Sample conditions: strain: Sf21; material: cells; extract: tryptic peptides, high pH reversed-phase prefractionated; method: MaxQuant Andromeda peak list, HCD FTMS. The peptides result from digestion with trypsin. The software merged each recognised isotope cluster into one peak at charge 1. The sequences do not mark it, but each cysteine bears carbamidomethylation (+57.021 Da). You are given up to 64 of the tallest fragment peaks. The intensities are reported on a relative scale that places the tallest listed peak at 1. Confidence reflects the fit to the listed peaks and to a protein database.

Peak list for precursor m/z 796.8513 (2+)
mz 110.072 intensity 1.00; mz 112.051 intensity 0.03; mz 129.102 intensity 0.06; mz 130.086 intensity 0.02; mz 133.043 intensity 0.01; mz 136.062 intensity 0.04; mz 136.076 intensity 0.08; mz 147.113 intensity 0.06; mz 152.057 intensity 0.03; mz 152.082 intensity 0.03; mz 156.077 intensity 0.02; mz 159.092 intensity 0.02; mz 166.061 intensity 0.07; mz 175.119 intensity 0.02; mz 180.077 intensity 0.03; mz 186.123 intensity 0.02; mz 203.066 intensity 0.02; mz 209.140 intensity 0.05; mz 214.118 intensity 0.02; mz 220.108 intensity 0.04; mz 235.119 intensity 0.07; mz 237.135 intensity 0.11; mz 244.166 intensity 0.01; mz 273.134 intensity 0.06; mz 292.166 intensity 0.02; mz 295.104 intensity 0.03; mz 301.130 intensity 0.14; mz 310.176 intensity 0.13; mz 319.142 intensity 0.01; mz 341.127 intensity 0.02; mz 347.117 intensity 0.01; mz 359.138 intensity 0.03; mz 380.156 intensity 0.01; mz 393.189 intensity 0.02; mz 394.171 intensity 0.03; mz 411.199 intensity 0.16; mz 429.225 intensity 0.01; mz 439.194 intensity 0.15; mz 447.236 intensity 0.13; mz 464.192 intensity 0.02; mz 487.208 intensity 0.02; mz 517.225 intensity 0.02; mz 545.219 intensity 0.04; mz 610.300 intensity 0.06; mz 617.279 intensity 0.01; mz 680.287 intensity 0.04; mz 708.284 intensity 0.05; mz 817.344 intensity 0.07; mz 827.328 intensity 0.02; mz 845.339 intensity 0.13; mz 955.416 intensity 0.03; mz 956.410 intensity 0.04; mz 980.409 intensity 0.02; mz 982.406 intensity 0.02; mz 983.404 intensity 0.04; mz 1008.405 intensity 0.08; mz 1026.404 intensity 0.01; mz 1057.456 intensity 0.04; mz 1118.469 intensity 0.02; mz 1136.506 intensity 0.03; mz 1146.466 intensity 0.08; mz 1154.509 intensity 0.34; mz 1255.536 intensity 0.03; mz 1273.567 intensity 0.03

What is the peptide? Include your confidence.
SDVHPTCWYHYK
Probability correct: 99%

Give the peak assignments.
110.07 is imm H, 129.10 is y1-18, 130.09 is y1-17, 133.04 is imm C(cam), 136.08 is imm Y, 147.11 is y1, 159.09 is imm W, 203.07 is b2, 209.14 is VH-28 internal, 235.12 is HP internal, 237.14 is VH internal, 273.13 is YH-28 internal, 292.17 is y2-18, 301.13 is YH internal, 310.18 is y2, 341.13 is PTC-18 internal, 347.12 is CW internal, 359.14 is PTC internal, 411.20 is a4, 429.23 is y3-18, 439.19 is b4, 447.24 is y3, 464.19 is YHY internal, 487.21 is WYH internal, 545.22 is PTCW internal, 610.30 is y4, 708.28 is PTCWY internal, 845.34 is PTCWYH internal, 956.41 is y6, 983.40 is b8, 1057.46 is y7, 1118.47 is a9, 1136.51 is y8-18, 1146.47 is b9, 1154.51 is y8, 1273.57 is y9-18

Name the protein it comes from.
Uncharacterized protein LOC118272176 (LOC118272176, A0A9R0D8S3, Spodoptera frugiperda), residues 234 to 245 (other genes whose proteins hold it: 1).

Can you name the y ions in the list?
y1, y2, y3, y4, y6, y7 and y8.